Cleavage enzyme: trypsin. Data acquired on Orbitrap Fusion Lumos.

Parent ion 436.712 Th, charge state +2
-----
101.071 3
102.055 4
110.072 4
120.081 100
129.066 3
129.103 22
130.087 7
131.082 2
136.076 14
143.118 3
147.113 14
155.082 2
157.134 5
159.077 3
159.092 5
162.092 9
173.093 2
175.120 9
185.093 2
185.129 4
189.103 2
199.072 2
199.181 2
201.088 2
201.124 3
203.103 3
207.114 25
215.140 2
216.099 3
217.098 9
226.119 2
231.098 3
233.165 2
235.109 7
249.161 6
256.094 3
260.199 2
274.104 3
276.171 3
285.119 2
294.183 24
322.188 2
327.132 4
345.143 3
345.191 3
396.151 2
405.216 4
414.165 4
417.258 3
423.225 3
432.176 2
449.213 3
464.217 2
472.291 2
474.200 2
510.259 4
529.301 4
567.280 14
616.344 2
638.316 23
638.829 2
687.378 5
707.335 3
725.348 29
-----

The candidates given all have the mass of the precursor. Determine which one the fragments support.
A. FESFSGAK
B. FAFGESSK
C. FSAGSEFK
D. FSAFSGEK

It's C: FSAGSEFK. The number of matched b and y ions is 2 for A, 2 for B, 8 for C and 5 for D.

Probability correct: 99%
What each peak is:
int. AG-CO: 101.071
E immonium: 102.055
F immonium: 120.081
int. AG: 129.066
y1-H2O: 129.103
y1-NH3: 130.087
int. SA-CO: 131.082
y1: 147.113
int. SA: 159.077
a2: 207.114
int. SAG: 216.099
b2-H2O: 217.098
b2: 235.109
int. GSE-H2O: 256.094
int. GSE: 274.104
y2-H2O: 276.171
y2: 294.183
int. AGSE: 345.143
y3-H2O: 405.216
y3: 423.225
y4: 510.259
y5: 567.280
y6: 638.316
y7-H2O: 707.335
y7: 725.348